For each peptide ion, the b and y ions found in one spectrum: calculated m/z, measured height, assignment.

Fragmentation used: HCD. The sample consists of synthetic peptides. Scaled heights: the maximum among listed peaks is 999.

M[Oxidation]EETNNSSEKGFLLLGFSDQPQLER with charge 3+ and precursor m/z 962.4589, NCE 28
| 175.119 | 114 | y1
| 277.085 | 175 | b2
| 304.162 | 62 | y2
| 406.128 | 141 | b3
| 612.246 | 81 | b11^2
| 642.357 | 407 | y5
| 685.780 | 64 | b12^2
| 742.322 | 81 | b13^2
| 770.416 | 337 | y6
| 855.406 | 70 | b15^2
| 885.442 | 139 | y7
| 957.451 | 48 | b17^2
| 972.474 | 456 | y8
| 1076.058 | 46 | y19^2
| 1119.543 | 296 | y9
| 1176.564 | 999 | y10
| 1289.648 | 380 | y11
| 1370.553 | 51 | b12
| 1483.637 | 42 | b13
| 1515.817 | 61 | y13

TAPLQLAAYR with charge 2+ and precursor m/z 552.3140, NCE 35
| 173.092 | 220 | b2
| 175.119 | 163 | y1
| 270.145 | 60 | b3
| 338.182 | 66 | y2
| 361.203 | 37 | y6^2
| 409.219 | 177 | y3
| 417.745 | 26 | y7^2
| 466.272 | 737 | y8^2
| 480.257 | 499 | y4
| 501.790 | 40 | y9^2
| 593.341 | 626 | y5
| 721.399 | 999 | y6
| 834.483 | 360 | y7
| 931.536 | 498 | y8

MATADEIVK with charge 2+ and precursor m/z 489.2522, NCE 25
| 147.113 | 64 | y1
| 203.085 | 466 | b2
| 246.181 | 32 | y2
| 304.133 | 68 | b3
| 359.265 | 14 | y3
| 388.213 | 83 | y7^2
| 423.732 | 8 | y8^2
| 488.308 | 30 | y4
| 603.335 | 109 | y5
| 674.372 | 200 | y6
| 775.420 | 999 | y7
| 831.392 | 9 | b8
| 846.457 | 445 | y8

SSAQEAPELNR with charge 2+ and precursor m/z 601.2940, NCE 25
| 175.071 | 55 | b2
| 175.119 | 21 | y1
| 246.108 | 43 | b3
| 289.162 | 48 | y2
| 314.674 | 40 | y5^2
| 350.193 | 9 | y6^2
| 374.167 | 122 | b4
| 402.246 | 37 | y3
| 478.743 | 123 | y8^2
| 503.210 | 141 | b5
| 514.262 | 105 | y9^2
| 531.289 | 19 | y4
| 557.778 | 15 | y10^2
| 574.247 | 147 | b6
| 628.341 | 999 | y5
| 671.299 | 2 | b7
| 699.378 | 559 | y6
| 800.342 | 6 | b8
| 828.421 | 506 | y7
| 913.426 | 10 | b9
| 956.480 | 113 | y8
| 1027.517 | 44 | y9